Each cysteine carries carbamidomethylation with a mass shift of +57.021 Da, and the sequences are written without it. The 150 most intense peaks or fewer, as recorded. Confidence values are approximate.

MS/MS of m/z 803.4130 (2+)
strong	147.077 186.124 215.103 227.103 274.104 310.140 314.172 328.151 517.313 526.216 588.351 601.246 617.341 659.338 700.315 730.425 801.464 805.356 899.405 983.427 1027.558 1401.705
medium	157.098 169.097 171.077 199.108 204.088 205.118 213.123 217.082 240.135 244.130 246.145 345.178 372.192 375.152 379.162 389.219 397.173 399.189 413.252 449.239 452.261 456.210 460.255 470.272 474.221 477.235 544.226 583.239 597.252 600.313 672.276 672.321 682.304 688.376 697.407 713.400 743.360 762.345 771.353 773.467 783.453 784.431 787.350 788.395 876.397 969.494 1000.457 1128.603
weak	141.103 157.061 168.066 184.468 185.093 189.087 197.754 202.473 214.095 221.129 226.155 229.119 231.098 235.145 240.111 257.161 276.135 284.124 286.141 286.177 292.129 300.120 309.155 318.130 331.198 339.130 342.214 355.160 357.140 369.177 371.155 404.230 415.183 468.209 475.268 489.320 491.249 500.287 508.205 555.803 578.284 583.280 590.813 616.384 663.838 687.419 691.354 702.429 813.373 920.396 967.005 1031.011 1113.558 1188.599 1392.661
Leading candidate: NVKQFIAPETSEGVS
ID confidence: confident, 99%
Not ruled out: none close
Formula: C70H112N18O25 | Mass error: +4.3 ppm | Explained intensity: 41% | Backbone bonds with an ion: 8 of 14 | Source protein: D-glucuronyl C5-epimerase (Glce, Q9EPS3) | Protein's organism: Mus musculus | Precursor neutral mass: 1604.811 Da | Order taken from the database: N1-K3, P8-E9, S11-G13, V14-S15
Identified fragments:
a_2 186.124
y_2 205.118
y_3-H2O 244.130
int SEG 274.104
int EGV 286.141
int ETS-H2O 300.120
int PET-H2O 310.140
int ETS 318.130
int PET 328.151
b_3 342.214
int TSEG 375.152
int QFI 389.219
int APET 399.189
int KQF 404.230
int PETS 415.183
b_4-H2O 452.261
int QFIA 460.255
b_4 470.272
int KQFI 517.313
int PETSE 544.226
b_10-H2O^2 555.803
b_5-NH3 600.313
int PETSEG 601.246
b_5 617.341
b_12-H2O^2 663.838
a_6 702.429
b_6-NH3 713.400
b_6 730.425
a_7 773.467
b_7-H2O 783.453
b_7-NH3 784.431
y_8-H2O 787.350
b_7 801.464
y_8 805.356
y_9 876.397
b_9 1027.558
b_10 1128.603
b_13 1401.705

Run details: Prep note: protease digestion skipped. The peptides were measured on Q Exactive.